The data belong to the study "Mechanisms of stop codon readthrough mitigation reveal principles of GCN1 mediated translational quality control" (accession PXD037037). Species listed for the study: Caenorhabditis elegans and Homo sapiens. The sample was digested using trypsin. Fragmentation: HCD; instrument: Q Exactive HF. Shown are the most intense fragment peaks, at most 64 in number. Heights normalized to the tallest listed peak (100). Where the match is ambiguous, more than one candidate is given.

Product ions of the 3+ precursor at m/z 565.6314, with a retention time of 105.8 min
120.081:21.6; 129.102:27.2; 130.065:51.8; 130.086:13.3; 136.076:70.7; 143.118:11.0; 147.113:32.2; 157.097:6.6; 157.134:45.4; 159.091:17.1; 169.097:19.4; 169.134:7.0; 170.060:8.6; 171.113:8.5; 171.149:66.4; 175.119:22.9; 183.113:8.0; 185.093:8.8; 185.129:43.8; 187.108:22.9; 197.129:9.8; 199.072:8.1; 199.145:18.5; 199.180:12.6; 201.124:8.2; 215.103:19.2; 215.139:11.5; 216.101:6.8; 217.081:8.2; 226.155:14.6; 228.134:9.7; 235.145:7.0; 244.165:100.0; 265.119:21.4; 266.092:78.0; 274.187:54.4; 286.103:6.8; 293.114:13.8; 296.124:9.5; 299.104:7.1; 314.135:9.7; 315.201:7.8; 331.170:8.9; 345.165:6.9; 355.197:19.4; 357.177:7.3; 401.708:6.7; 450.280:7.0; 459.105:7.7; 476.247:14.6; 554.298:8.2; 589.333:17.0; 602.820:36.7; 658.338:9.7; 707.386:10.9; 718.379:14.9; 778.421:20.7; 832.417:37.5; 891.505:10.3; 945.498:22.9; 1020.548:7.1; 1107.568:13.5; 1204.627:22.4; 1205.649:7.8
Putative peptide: VVYEPSELAQEFRK
Confidence in the match: confident, 99%
Molecular formula: C77H119N19O24 | Bonds covered: 9 of 13 | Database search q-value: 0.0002 | Protein's organism: Caenorhabditis elegans | Order not fixed by the main ion series: Y3-E4, Q10-E11, F12-R13
Peak identities: y1 +K 147.113; y3 +FR 450.280; y5 +QE 707.386; y6 +A 778.421; y7 +L 891.505; y8 +E 1020.548; y9 +S 1107.568; y9^2 554.298; y10 +P 1204.627; y10^2 602.820; b2 +VV 199.145; y1-H2O 129.102; y1-NH3 130.086; y11-H2O^2 658.338; a2 171.149; internal-EPS-H2O 296.124; internal-EPS 314.135; imm. F 120.081; imm. Y 136.076